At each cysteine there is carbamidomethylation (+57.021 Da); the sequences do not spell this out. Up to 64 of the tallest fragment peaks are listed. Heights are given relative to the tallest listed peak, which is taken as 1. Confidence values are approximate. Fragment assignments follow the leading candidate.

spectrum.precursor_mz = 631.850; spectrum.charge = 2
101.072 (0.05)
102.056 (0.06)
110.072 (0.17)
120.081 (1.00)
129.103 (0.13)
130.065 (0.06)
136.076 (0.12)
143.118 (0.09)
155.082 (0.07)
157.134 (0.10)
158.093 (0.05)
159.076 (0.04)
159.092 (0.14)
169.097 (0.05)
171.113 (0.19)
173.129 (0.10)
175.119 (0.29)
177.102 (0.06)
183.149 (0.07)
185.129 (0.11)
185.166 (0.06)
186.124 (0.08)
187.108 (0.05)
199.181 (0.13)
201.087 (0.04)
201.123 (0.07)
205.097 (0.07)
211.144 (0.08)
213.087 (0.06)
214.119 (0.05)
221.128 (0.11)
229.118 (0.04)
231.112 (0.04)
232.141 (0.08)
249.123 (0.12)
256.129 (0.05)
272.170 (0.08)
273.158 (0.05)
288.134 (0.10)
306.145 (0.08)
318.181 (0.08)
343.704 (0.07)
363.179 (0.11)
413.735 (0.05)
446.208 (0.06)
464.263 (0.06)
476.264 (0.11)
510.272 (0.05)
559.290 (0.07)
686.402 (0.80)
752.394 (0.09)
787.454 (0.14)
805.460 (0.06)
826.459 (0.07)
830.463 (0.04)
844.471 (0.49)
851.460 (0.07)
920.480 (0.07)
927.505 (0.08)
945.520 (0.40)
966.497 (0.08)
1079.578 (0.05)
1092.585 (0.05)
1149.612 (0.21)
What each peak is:
immonium F 120.08
a2 143.12
y1-NH3 158.09
int. TG 159.08
b2 171.11
y1 175.12
int. GF-CO 177.10
int. PI-CO 183.15
int. GF 205.10
int. PI 211.14
int. FT-CO 221.13
int. FT-H2O 231.11
y2 232.14
int. FT 249.12
int. GTP 256.13
int. GFT-H2O 288.13
int. GFT 306.15
b3 318.18
y6²⁺ 343.70
y3 363.18
y8-H2O²⁺ 413.74
y9-H2O²⁺ 464.26
y4 476.26
b6-H2O 559.29
y6 686.40
y7 787.45
y8-H2O 826.46
y8 844.47
y9-H2O 927.51
y9 945.52
y10 1092.59
y11 1149.61
Shortlist:
1) IGFTGTPIIMGR	very high, 99%
Mods: none
Cleavages seen: 10 of 11
Source protein: Type I restriction enzyme endonuclease subunit (FRAAL4994, Q0RFV5)
Protein positions: 472-483
Organism: Frankia alni
Measured neutral mass: 1261.685 Da
Stretches of unproven order: P7-I8

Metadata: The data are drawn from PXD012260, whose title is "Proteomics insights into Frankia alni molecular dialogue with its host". The sample originates from Frankia alni ACN14a. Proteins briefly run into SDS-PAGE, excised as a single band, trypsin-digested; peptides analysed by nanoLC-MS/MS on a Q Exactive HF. Experimental condition: strain: ACN14a. The digest was prepared with trypsin.